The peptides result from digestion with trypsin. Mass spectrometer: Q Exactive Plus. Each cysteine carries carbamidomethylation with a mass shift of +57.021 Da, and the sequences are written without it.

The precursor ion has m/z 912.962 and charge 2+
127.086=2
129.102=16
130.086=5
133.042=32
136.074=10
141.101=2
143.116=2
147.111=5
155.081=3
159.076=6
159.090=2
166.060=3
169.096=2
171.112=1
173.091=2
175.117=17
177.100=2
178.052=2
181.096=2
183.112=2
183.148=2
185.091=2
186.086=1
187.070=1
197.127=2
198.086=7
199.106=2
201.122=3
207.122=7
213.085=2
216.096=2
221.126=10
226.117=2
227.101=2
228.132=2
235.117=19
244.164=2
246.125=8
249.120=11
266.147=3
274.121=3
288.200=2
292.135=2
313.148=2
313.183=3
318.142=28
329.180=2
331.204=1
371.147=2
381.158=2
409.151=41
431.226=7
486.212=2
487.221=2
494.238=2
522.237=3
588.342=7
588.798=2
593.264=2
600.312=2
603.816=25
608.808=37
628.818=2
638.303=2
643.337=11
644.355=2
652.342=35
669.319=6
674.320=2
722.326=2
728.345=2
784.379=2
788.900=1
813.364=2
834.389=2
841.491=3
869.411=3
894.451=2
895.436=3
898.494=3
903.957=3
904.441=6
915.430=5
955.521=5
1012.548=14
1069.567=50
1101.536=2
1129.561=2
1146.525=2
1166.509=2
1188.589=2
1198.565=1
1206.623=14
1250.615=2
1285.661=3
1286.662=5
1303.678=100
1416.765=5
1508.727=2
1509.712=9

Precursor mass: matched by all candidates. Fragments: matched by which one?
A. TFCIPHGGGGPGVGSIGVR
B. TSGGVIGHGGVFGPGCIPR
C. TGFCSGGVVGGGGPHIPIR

Candidate A, TFCIPHGGGGPGVGSIGVR.

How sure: very strong
Peak labels:
- int(GP-CO), 127.086
- imm. C(cam), 133.042
- int(IG-CO), 143.116
- int(GP), 155.081
- int(IG), 171.112
- y1+, 175.117
- int(SI-H2O), 183.112
- int(SI), 201.122
- int(PH-CO), 207.122
- a2+, 221.126
- int(PH), 235.117
- int(CI-CO), 246.125
- b2+, 249.120
- int(CI), 274.121
- y3+, 331.204
- a3+, 381.158
- b3+, 409.151
- a4+, 494.238
- b4+, 522.237
- y6+, 588.342
- y14++, 603.816
- y15-H2O++, 643.337
- y15++, 652.342
- y17++, 788.900
- b7+, 813.364
- y9+, 841.491
- y10+, 898.494
- precursor-H2O++, 903.957
- precursor-NH3++, 904.441
- y11+, 955.521
- y12+, 1012.548
- y13+, 1069.567
- y14+, 1206.623
- y15-H2O+, 1285.661
- y15-NH3+, 1286.662
- y15+, 1303.678
- y16+, 1416.765